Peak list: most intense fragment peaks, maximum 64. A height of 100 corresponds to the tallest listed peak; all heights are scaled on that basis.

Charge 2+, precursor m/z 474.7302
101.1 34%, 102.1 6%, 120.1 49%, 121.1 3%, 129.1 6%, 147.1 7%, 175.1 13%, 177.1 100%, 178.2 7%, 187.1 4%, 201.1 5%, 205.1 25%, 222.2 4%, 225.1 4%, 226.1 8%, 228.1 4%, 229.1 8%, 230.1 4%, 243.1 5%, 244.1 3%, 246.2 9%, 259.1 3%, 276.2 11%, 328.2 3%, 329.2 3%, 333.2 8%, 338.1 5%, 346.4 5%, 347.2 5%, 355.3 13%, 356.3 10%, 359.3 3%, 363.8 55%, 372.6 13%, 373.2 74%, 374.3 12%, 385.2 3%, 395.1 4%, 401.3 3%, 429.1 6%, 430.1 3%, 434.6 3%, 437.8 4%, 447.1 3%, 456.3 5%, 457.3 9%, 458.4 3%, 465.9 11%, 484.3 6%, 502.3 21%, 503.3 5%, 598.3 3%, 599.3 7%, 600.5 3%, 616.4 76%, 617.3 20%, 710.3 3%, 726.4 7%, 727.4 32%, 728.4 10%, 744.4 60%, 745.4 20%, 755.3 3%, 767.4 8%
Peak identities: 120.1 is imm(F) | 175.1 is y1 | 177.1 is a2 | 187.1 is b2-H2O | 205.1 is b2 | 259.1 is y2-NH3 | 276.2 is y2 | 333.2 is b3 | 355.3 is y3-H2O | 363.8 is y6-H2O++ | 372.6 is y6++ | 373.2 is y3 | 374.3 is y3 M+1 | 447.1 is b4 | 465.9 is p-H2O++ | 484.3 is y4-H2O | 502.3 is y4 | 503.3 is y4 M+1 | 598.3 is y5-H2O | 599.3 is y5-NH3 | 600.5 is y5-NH3 M+1 | 616.4 is y5 | 617.3 is y5 M+1 | 726.4 is y6-H2O | 727.4 is y6-NH3 | 728.4 is y6-NH3 M+1 | 744.4 is y6 | 745.4 is y6 M+1
Putative peptide: GFQNEPTR (very strong)
Modified residues: none
Elemental formula: C40H61N13O14
Calculated mass: 947.4461 Da
Matched intensity: 76%
Backbone bonds with an ion: 6 of 7
Protein: Uncharacterized protein (Ccel_0369, B8I5T7)
Protein positions: 30-37
Observed mass: 947.446 Da

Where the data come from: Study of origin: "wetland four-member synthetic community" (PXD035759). Recorded for this sample: organism: Ruminiclostridium cellulolyticum + Desulfovibrio vulgaris + Methanospirillum hungatei + Methanosaeta concilii; strain: H10 + Hildenborough + JF-1 + GP6; material: cells (quad-culture cell pellet); medium: modified VM medium with 10 g/L cellulose. The peptides come from proteins digested with trypsin. Instrument: LTQ Orbitrap Elite; fragmentation: HCD. MS2 resolution: low (0.5 m/z tolerance).